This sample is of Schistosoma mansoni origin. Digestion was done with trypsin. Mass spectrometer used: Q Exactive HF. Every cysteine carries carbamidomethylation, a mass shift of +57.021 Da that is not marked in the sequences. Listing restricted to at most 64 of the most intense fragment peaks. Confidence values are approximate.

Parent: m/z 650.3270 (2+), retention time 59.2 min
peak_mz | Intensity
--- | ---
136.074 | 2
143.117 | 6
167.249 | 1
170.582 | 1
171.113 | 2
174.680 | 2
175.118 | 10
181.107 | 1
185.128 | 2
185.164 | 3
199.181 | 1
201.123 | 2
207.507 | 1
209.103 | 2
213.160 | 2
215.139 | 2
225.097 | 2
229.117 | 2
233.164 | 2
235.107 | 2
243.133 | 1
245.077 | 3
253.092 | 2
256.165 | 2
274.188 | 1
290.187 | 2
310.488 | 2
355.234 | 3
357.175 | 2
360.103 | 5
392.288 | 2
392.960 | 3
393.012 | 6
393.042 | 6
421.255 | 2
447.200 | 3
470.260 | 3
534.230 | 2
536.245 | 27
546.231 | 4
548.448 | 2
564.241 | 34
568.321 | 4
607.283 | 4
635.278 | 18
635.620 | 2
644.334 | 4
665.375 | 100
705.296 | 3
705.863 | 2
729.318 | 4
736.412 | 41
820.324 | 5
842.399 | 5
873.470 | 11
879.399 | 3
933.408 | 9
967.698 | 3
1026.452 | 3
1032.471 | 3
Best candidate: [-17.0265]-QSIDHAPFFVR (very high)
Calculated monoisotopic mass: 1298.6408 Da
Share of listed intensity explained: 70%
Backbone bonds with an ion: 7 of 10
Source protein: Pyruvate kinase (A0A5K4EZZ9)
Residues: 33-43
Neutral mass: 1298.639 Da
Order taken from the database: Q1-D4
Explained peaks:
ion	m/z
y1	175.118
HA-CO internal	181.107
SI internal	201.123
HA internal	209.103
DH-CO internal	225.097
ID internal	229.117
DH internal	253.092
y2	274.188
y3	421.255
a5	536.245
b5-H2O	546.231
b5	564.241
y4	568.321
a6	607.283
b6	635.278
y5	665.375
y6	736.412
y7	873.470
b8	879.399